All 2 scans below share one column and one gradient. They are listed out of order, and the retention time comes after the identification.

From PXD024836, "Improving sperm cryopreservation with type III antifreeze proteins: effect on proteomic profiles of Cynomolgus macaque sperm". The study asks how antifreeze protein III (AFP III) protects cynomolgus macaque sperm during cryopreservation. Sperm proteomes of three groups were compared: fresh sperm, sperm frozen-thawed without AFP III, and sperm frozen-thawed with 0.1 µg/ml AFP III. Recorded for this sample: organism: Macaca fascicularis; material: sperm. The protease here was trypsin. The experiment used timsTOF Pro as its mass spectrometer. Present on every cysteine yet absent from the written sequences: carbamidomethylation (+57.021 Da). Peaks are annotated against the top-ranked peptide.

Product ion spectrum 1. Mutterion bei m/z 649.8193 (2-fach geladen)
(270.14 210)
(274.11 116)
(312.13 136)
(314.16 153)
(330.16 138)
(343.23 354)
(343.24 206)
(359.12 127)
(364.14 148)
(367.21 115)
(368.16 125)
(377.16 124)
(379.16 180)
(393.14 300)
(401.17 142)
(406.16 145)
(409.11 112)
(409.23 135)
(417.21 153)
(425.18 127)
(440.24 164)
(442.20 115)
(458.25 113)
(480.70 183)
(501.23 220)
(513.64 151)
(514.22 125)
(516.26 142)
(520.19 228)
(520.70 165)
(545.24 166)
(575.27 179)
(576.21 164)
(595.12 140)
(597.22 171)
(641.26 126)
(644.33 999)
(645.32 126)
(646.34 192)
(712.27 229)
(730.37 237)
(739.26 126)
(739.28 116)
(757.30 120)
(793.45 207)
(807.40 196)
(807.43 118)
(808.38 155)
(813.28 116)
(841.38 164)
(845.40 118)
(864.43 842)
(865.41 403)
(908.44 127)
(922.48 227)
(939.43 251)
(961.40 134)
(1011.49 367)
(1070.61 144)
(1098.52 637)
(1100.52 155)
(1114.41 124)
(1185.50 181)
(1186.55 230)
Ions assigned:
343.23,y3 +PVK
458.25,y4 +D
644.33,y5 +W
807.40,y6 +Y
864.43,y7 +G
1011.49,y8 +F
1098.52,y9 +S
841.38,b7
440.24,y4-H2O
314.16,y5-NH3^2
270.14,b3-H2O
417.21,b4-H2O
368.16,internal FGY
Plausible peptides: {"ISSFGYWDPVK": "99%"}
Retention time: 48.5 min

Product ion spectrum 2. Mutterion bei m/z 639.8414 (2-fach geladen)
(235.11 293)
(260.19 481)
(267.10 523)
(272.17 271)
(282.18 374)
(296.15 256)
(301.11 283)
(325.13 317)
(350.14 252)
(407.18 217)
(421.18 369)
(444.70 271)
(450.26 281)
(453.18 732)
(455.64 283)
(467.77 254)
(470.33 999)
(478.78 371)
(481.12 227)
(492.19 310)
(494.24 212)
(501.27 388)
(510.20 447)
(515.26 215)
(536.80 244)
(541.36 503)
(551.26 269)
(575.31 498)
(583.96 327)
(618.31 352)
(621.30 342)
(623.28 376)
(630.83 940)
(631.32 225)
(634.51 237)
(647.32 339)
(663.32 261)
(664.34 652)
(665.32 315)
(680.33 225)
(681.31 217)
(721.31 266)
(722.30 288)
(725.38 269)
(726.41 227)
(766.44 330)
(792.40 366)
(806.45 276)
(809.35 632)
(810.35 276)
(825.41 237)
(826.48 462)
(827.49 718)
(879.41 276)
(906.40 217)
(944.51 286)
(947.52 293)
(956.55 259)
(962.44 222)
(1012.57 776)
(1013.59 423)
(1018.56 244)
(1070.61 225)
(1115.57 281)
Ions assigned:
260.19,y2 +LK
470.33,y4 +PL
541.36,y5 +A
826.48,y8 +GLD
1012.57,y9 +W
575.31,y10^2 +H
267.10,b2 +EH
453.18,b3 +W
510.20,b4 +G
623.28,b5 +L
809.35,b7 +DA
906.40,b8 +P
492.19,b4-H2O
444.70,b8-H2O^2
630.83,prec-H2O^2
631.32,prec-NH3^2
494.24,internal HWGL
Plausible peptides: {"EHWGLDAPLLK": "99%"}
Retention time: 44.4 min